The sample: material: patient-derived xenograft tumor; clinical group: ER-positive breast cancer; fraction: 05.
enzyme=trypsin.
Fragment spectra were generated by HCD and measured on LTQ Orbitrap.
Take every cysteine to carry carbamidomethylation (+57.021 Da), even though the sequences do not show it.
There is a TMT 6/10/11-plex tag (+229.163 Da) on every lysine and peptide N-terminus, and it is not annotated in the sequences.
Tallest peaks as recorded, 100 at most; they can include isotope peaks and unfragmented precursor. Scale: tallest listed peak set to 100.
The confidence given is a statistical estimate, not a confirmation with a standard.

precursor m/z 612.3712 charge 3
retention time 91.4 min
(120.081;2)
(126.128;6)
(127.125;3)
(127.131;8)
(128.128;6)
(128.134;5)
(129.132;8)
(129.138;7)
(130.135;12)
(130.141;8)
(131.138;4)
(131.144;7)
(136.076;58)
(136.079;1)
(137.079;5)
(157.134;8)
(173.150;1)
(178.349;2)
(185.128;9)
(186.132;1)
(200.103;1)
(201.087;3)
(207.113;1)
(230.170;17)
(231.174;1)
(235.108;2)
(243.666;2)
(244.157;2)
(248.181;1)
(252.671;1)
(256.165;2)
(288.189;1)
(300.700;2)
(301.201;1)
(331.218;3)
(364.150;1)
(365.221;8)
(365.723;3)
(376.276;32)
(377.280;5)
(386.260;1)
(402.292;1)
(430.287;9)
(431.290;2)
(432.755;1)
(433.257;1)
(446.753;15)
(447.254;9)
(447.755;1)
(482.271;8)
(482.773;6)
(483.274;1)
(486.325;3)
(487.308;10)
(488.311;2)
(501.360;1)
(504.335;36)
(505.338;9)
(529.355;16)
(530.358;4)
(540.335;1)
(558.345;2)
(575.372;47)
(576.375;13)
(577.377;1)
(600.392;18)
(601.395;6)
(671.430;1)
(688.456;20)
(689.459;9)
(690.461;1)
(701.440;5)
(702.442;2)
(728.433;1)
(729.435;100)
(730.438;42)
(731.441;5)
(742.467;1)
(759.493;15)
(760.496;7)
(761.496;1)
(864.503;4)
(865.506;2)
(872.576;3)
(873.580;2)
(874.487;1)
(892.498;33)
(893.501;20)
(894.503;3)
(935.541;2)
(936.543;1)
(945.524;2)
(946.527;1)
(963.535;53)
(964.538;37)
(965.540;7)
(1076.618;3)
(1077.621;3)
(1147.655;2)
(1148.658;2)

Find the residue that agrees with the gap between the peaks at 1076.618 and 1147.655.
Difference 71.037, in line with alanine (A) (residue mass 71.037).

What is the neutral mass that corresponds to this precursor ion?
Result 1834.092 Da; calc: (m/z − 1.00728) × 3.

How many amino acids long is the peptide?
13 residues in total.

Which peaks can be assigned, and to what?
376.276 y1; 504.335 y2; 252.671 y2^2+; 575.372 y3; 288.189 y3^2+; 688.456 y4; 759.493 y5; 872.576 y6; 331.218 b1; 430.287 b2; 529.355 b3; 600.392 b4; 729.435 b5; 892.498 b6; 963.535 b7; 1076.618 b8; 1147.655 b9; 486.325 y2-18; 487.308 y2-17; 244.157 y2-17^2+; 558.345 y3-17; 671.430 y4-17; 742.467 y5-17; 874.487 b6-18; 945.524 b7-18; 402.292 a2; 501.360 a3; 701.440 a5; 864.503 a6; 935.541 a7; 157.134 internal AI-28; 185.128 internal AI; 200.103 internal AQ; 201.087 internal AE; 207.113 internal YA-28; 235.108 internal YA; 256.165 internal AIA; 364.150 internal AEY; 136.076 immonium Y; 230.170 whole tag; 126.128 reporter ion; 127.125 reporter ion; 127.131 reporter ion; 128.128 reporter ion; 128.134 reporter ion; 129.132 reporter ion; 129.138 reporter ion; 130.135 reporter ion; 130.141 reporter ion; 131.138 reporter ion; 131.144 reporter ion; 137.079 immonium Y isotope; 186.132 internal AI isotope; 231.174 whole tag isotope; 377.280 y1 isotope; 431.290 b2 isotope; 488.311 y2-17 isotope; 505.338 y2 isotope; 530.358 b3 isotope; 576.375 y3 isotope; 577.377 y3 2nd isotope; 601.395 b4 isotope; 689.459 y4 isotope; 690.461 y4 2nd isotope; 702.442 a5 isotope; 730.438 b5 isotope; 731.441 b5 2nd isotope; 760.496 y5 isotope; 761.496 y5 2nd isotope; 865.506 a6 isotope; 873.580 y6 isotope; 893.501 b6 isotope; 894.503 b6 2nd isotope; 936.543 a7 isotope; 946.527 b7-18 isotope; 964.538 b7 isotope; 965.540 b7 2nd isotope; 1077.621 b8 isotope; 1148.658 b9 isotope

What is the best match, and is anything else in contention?
  TVVAEYAIALAQK (confidence 99%)

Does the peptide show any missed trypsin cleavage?
None were missed.